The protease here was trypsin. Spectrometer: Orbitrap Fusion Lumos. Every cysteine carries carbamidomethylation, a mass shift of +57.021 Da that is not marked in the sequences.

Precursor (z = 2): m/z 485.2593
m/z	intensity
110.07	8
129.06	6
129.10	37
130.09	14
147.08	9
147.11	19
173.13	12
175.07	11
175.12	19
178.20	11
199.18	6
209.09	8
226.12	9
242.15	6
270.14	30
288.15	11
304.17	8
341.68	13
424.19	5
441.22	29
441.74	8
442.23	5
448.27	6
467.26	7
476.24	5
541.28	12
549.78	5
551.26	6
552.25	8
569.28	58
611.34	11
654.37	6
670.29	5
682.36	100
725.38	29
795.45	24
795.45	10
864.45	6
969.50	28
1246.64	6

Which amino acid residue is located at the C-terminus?
Arginine, symbol R.

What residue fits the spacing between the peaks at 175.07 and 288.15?
The observed gap, 113.08, agrees with the residue mass of leucine or isoleucine (L/I), 113.08.

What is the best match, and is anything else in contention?
SSILQHER
ID confidence: high

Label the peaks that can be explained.
* 110.07 = imm(H)
* 147.08 = a2+
* 175.07 = b2+
* 175.12 = y1+
* 242.15 = LQ internal
* 270.14 = b3-H2O+
* 288.15 = b3+
* 341.68 = y5++
* 424.19 = y3-NH3+
* 441.22 = y3+
* 441.74 = y7++
* 552.25 = y4-NH3+
* 569.28 = y4+
* 682.36 = y5+
* 795.45 = y6+
* 969.50 = prec+

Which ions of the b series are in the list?
b2 and b3.